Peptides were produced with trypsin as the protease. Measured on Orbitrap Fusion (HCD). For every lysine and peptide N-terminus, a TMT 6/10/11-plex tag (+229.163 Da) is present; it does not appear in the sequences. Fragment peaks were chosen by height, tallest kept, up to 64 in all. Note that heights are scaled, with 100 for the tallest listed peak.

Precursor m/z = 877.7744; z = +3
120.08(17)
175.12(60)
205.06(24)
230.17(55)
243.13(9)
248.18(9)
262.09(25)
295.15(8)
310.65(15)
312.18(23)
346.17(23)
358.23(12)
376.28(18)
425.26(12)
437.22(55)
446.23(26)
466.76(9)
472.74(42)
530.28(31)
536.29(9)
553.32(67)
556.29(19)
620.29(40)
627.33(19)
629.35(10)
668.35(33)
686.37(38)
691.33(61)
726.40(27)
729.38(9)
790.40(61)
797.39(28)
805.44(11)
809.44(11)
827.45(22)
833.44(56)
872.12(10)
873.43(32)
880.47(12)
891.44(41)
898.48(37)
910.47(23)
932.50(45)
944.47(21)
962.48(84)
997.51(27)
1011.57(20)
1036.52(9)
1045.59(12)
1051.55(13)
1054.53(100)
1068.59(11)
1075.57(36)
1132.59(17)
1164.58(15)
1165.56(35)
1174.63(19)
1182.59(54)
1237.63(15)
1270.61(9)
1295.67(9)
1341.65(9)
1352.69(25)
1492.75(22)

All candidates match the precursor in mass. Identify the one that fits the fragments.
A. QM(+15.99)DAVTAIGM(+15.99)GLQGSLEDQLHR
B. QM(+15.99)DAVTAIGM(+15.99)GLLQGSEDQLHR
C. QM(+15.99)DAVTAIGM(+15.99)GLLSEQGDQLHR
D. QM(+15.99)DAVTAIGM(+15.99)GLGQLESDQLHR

QM(+15.99)DAVTAIGM(+15.99)GLQGSLEDQLHR, candidate A. For the b and y ions, the match counts are 20 for A, 17 for B, 16 for C and 17 for D.

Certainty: very strong, 99%
Interpreted peaks:
* 175.12 = y(1)
* 312.18 = y(2)
* 425.26 = y(3)
* 553.32 = y(4)
* 668.35 = y(5)
* 797.39 = y(6)
* 910.47 = y(7)
* 997.51 = y(8)
* 1054.53 = y(9)
* 1182.59 = y(10)
* 1295.67 = y(11)
* 1352.69 = y(12)
* 358.23 = b(1)
* 620.29 = b(3)
* 691.33 = b(4)
* 790.40 = b(5)
* 891.44 = b(6)
* 962.48 = b(7)
* 1075.57 = b(8)
* 1132.59 = b(9)
* 295.15 = y(2)-NH3
* 536.29 = y(4)-NH3
* 1036.52 = y(9)-H2O
* 1164.58 = y(10)-H2O
* 1165.56 = y(10)-NH3
* 1492.75 = y(14)-CH4SO
* 556.29 = b(3)-CH4SO
* 627.33 = b(4)-CH4SO
* 726.40 = b(5)-CH4SO
* 827.45 = b(6)-CH4SO
* 873.43 = b(6)-H2O
* 898.48 = b(7)-CH4SO
* 944.47 = b(7)-H2O
* 1011.57 = b(8)-CH4SO
* 1068.59 = b(9)-CH4SO
* 205.06 = internal GM(+15.99)
* 243.13 = internal LE
* 262.09 = internal GM(+15.99)G
* 230.17 = intact tag